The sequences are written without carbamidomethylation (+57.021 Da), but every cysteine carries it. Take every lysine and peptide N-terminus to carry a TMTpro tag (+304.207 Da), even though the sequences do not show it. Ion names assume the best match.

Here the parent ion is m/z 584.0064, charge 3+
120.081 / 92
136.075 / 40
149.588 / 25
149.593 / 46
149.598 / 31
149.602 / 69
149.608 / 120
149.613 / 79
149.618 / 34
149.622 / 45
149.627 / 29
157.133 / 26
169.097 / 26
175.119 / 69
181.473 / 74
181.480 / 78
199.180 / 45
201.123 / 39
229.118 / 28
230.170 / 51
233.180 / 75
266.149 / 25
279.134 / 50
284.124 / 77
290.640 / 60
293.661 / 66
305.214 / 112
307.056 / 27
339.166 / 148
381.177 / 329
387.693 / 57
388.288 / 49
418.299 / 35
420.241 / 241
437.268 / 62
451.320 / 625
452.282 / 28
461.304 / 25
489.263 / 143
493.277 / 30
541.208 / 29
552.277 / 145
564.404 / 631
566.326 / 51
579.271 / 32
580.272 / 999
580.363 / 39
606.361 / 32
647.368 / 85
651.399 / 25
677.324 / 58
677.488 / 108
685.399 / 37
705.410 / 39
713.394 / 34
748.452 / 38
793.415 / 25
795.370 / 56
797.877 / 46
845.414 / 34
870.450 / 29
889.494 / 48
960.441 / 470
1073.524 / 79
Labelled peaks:
mz,ion
451.320,y1
564.404,y2
677.488,y3
420.241,b1
580.272,b2
677.324,b3
845.414,b5
960.441,b6
1073.524,b7
552.277,a2
169.097,int(PA)
201.123,int(DL-CO)
229.118,int(DL)
266.149,int(PPA)
284.124,int(PAD)
381.177,int(PPAD)
305.214,tag ion
Possible sequences:
#1 DCPPADLIIK 0.99
Molecular formula: C66[13C]14H134N14[15N]4O22S; Precursor mass error: -1.0 ppm; Intensity explained: 62%; Cleavages seen: 8 of 9; Protein's organism: Mus musculus; Precursor neutral mass: 1748.997 Da; Order not shown by the fragments: P4-A5

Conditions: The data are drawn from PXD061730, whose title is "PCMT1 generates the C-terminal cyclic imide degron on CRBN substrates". The study's record names Homo sapiens and Mus musculus. The study tests whether the enzyme PCMT1 forms the C-terminal cyclic imide degron recognised by cereblon (CRBN), and how PCMT1 and CRBN regulate substrates such as GLUL and PPA1. The deposited runs are high-pH fractions of one TMT-multiplexed proteome of hippocampus from wild-type and Crbn knockout mice, with 4 mice per genotype. Sample details: run type: fraction series; material: hippocampus; tmt channels: wild type and Crbn knockout mice (4 each); fraction: 4. The digest was prepared with trypsin. The instrument in this experiment was Orbitrap Eclipse; ions were fragmented by HCD.